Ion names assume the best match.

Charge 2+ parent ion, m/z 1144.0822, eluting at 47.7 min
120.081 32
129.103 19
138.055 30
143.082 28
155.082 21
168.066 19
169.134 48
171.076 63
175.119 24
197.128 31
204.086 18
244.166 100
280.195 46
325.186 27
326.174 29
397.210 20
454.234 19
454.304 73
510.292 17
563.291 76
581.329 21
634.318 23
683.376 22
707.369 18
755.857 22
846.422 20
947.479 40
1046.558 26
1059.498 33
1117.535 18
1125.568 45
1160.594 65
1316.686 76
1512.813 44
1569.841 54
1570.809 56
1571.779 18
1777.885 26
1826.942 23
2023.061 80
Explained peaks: 129.103 y(1)-H2O; 155.082 internal-GP; 169.134 internal-PV-CO; 197.128 internal-PV; 244.166 y(2); 326.174 internal-PVQ(deam); 454.234 internal-PVQ(deam)Q; 454.304 y(4); 683.376 y(7); 947.479 y(9); 1046.558 y(10); 1160.594 y(11); 1316.686 y(13); 1512.813 y(15); 1569.841 y(16); 1826.942 y(18); 2023.061 y(20)
Suggested sequence: YTPVQ(deam)QGPVGVNVTYGGDPIPK [65%]; YTPVQQ(deam)GPVGVNVTYGGDPIPK [35%]
The peaks do not settle the modification site.
Source protein: Filamin-A (FLNA, P21333)
Protein's organism: Homo sapiens
Measured neutral mass: 2286.150 Da

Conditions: Species of origin: Homo sapiens. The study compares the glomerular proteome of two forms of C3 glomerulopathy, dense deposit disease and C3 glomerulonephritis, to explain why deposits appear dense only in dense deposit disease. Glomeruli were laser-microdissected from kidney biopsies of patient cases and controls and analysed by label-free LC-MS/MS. Sample conditions: material: laser-microdissected glomeruli (FFPE kidney biopsy). The sample was digested using trypsin.